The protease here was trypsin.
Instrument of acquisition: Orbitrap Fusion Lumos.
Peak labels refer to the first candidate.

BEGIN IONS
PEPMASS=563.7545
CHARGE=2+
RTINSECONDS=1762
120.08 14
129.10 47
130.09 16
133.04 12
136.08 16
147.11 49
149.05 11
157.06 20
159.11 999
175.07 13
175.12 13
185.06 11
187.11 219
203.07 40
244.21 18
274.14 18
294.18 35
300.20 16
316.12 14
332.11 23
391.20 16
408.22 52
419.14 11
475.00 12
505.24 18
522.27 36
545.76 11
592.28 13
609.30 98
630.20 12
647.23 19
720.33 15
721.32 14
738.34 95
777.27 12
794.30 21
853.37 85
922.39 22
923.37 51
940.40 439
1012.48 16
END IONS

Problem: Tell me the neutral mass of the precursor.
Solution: Neutral mass = 2 × (m/z − 1.00728) = 1125.494 Da.

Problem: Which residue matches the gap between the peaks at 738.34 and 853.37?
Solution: The gap amounts to 115.03; the matching residue is aspartate (D) at residue mass 115.03.

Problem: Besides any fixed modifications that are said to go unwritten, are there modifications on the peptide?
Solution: No, none.

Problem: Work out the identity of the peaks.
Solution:
y1 +K	147.11
y2 +F	294.18
y3 +N	408.22
y4 +N	522.27
y5 +S	609.30
y6 +E	738.34
y7 +D	853.37
y8 +S	940.40
b2 +SV	187.11
b3 +S	274.14
y1-H2O	129.10
y1-NH3	130.09
y3-NH3	391.20
y4-NH3	505.24
y5-NH3	592.28
y6-H2O	720.33
y8-H2O	922.39
y8-NH3	923.37
a2	159.11
int. SD-CO	175.07
int. SD-H2O	185.06
int. SD	203.07
int. SNN	316.12
int. SDE	332.11
int. SDES	419.14
F immonium	120.08

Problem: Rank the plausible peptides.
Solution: SVSDESNNFK (prob. 99%)

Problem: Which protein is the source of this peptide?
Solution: Actinin-like protein, putative (EHI_155290, C4LW82), residues 122 to 131.